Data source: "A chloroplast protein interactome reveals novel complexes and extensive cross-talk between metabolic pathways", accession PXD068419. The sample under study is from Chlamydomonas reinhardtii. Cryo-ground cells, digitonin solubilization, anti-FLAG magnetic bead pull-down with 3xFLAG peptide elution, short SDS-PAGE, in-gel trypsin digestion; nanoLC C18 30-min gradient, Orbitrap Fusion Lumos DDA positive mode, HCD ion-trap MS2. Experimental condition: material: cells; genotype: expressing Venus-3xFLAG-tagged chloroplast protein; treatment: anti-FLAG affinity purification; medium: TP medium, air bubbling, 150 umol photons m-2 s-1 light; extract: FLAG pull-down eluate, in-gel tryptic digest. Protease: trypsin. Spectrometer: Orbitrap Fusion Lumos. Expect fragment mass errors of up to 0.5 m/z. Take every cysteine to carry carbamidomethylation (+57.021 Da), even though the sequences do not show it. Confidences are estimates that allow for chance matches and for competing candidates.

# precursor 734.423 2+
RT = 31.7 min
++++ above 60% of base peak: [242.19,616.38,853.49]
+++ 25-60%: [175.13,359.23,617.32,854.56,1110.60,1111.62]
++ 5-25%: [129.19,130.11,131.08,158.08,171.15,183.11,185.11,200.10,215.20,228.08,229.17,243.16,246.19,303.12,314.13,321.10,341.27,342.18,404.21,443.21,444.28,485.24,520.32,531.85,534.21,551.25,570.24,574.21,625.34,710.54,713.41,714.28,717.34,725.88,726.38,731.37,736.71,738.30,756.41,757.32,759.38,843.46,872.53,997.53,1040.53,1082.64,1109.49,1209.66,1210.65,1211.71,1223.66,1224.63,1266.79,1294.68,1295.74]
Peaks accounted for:
175.13 y1
246.19 y2
359.23 y3
616.38 y6
843.46 y8
242.19 b2
341.27 b3
625.34 b6
738.30 b7
158.08 y1-NH3
228.08 y2-H2O
229.17 y2-NH3
713.41 y7-NH3
1110.60 y11-NH3
1209.66 y12-NH3
617.32 y6 13C
1111.62 y11-NH3 13C
Candidate: IQVAGRLNGAEIAR 0.99
Chemical formula: C62H110N22O19
Cleavages seen: 8 of 13
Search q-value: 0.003
Organism: Chlamydomonas reinhardtii
Observed mass: 1466.831 Da
Order not fixed by the main ion series: I1-Q2, A4-R6, G9-E11